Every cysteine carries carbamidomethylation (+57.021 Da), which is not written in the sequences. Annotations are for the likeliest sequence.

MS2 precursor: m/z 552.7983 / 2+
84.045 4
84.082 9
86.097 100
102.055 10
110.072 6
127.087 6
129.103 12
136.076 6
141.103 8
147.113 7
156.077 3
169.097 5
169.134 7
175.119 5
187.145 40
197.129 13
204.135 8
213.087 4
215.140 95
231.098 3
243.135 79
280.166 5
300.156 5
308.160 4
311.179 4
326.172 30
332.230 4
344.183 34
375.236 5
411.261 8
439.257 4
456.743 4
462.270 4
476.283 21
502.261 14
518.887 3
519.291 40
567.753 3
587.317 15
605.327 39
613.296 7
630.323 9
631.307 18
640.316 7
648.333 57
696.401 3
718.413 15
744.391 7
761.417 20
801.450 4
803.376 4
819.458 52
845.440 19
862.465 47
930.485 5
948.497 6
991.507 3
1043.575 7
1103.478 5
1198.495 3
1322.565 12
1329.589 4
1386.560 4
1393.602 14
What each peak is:
y1 +K 147.113
y2 +G 204.135
y3 +K(carb) 375.236
y4 +S 462.270
y5 +G 519.291
y6 +E 648.333
y7 +L 761.417
y8 +T 862.465
y9 +E 991.507
b2 +LE 243.135
b3 +T 344.183
y1-18 129.103
y5-17 502.261
y6-18 630.323
y6-17 631.307
y7-17 744.391
y8-17 845.440
b3-18 326.172
b4-18 439.257
a2 215.140
int. ET-18 213.087
int. ET 231.098
int. LEG 300.156
immonium E-18 84.045
immonium K-17 84.082
immonium L/I 86.097
immonium E 102.055
Rank 1: LETLEGSK(carb)GK 0.45 / LETIEGSK(carb)GK 0.45
Precursor neutral mass: 1103.582 Da

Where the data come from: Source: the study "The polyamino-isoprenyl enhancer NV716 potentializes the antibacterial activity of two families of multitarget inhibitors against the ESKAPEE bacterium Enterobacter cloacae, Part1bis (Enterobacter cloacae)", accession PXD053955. Source species: Enterobacter cloacae. The sample: strain: ATCC 23355; material: cell lysate; extract: streptavidin enrichment of click-labelled proteins. For digestion, trypsin was used. Source instrument: Q Exactive Plus. Fragment peaks have been charge-reduced to 1+ wherever their charge could be determined.